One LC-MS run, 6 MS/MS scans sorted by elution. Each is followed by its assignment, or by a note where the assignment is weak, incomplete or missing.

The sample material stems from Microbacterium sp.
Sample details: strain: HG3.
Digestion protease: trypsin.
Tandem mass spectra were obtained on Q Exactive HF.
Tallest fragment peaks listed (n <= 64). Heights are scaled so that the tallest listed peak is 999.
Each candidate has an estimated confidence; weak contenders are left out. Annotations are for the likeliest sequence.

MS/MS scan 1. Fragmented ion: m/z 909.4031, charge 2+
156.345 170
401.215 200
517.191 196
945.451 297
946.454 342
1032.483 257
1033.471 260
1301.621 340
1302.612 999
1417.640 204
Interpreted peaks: y9 isotope = 946.454 | y13 = 1301.621 | y9 = 945.451 | y10 = 1032.483 | y3 = 401.215 | b5 = 517.191
Shortlist:
1) SGQEDPTASPSAMGTPER: 0.60

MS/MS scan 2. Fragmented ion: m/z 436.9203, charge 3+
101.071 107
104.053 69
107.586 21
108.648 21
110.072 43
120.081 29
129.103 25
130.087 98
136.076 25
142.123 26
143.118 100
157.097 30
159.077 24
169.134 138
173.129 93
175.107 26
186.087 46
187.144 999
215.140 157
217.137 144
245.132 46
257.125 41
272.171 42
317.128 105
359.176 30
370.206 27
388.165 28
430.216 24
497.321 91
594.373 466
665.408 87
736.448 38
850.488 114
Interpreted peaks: a2 = 187.144 | y5 = 594.373 | b2 = 215.140 | int LM-CO = 217.137 | y8 = 850.488 | int MNA = 317.128 | y4 = 497.321 | y6 = 665.408 | imm M = 104.053 | int LM = 245.132 | int NA = 186.087 | y2 = 272.171 | int NAA = 257.125 | y7 = 736.448 | int LMN = 359.176 | int MNAA = 388.165
Shortlist:
1) TLLMNAAPPKPR: 0.99
Monoisotopic mass: 1307.7384 Da | Bonds covered: 7 of 11

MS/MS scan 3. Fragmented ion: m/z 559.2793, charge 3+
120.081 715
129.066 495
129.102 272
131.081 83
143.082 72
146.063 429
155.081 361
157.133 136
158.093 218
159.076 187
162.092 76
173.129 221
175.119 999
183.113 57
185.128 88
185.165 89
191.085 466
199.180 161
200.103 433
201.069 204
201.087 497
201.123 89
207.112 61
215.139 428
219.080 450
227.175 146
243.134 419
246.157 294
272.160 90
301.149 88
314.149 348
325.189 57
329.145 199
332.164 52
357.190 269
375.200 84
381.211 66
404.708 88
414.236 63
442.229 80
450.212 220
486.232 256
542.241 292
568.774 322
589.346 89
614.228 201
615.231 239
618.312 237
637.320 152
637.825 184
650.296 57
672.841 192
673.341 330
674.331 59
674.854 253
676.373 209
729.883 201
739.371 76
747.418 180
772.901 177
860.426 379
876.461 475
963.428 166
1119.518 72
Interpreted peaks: y1 = 175.119 | a2 = 191.085 | b2 = 219.080 | int AAG = 200.103 | y8 = 860.426 | b3-H2O = 314.149 | y4 = 450.212 | y1-NH3 = 158.093 | b2-H2O = 201.069 | int AAGE = 329.145 | y13²⁺ = 672.841 | y12²⁺ isotope = 637.825 | y15²⁺ = 772.901 | y12²⁺ = 637.320 | int SIA = 272.160 | y6 = 650.296 | b3 = 332.164
Shortlist:
1) MSIAAGERPLAEMGSR: 0.99
Monoisotopic mass: 1674.8182 Da | Bonds covered: 8 of 15

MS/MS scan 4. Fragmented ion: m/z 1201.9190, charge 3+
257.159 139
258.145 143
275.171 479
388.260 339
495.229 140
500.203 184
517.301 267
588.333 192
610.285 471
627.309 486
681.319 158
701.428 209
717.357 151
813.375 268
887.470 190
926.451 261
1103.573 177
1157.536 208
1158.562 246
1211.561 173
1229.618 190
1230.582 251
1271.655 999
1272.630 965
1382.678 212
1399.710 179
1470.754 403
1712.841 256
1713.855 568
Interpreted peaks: y12 = 1271.655 | b14 = 1272.630 | b7 = 627.309 | y2 = 275.171 | b7-NH3 = 610.285 | y14 = 1470.754 | y3 = 388.260 | y4 = 517.301 | y18 = 1712.841 | y13-NH3 = 1382.678 | y6 = 701.428 | b13-H2O = 1157.536 | y5 = 588.333 | y8 = 887.470 | int PSEAD = 500.203 | y13 = 1399.710 | y10 = 1103.573 | b8-NH3 = 681.319 | y2-NH3 = 258.145
Shortlist:
1) AAENAGIASSTTTPTGSGFGIGGGAAQAPSEADLAEIQK: 0.90
Monoisotopic mass: 3602.7336 Da | Bonds covered: 13 of 38

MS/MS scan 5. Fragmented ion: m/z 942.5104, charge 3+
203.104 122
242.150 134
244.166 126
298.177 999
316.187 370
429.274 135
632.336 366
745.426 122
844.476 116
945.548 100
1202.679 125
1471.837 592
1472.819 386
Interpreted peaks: b3-H2O = 298.177 | y15 = 1471.837 | b3 = 316.187 | y6 = 632.336 | b4 = 429.274 | int LQ = 242.150 | y12 = 1202.679 | b2 = 203.104 | y7 = 745.426 | y9 = 945.548
Shortlist:
1) TTLLQLADTLM(+15.99)HPTAGTVTVLGETLGR: 0.80
2) TTLLQLADTLMHPTSGTVTVLGETLGR: 0.10
The evidence is split between these peptides.

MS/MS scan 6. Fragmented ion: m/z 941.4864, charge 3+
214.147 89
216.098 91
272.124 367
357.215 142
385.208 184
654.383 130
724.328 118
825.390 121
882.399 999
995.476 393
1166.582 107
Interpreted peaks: y8 = 882.399 | y9 = 995.476 | b3 = 272.124 | b4 = 385.208 | a4 = 357.215 | b7 = 654.383 | y6 = 724.328 | int SAG = 216.098
Shortlist:
1) AAELLGVSAGDVLIC(+57.02)STGLIGTGDETFR: 0.90
Monoisotopic mass: 2821.4168 Da | Bonds covered: 6 of 27 | Protein: Arginine biosynthesis bifunctional protein ArgJ (argJ, A0AAJ6AQ81)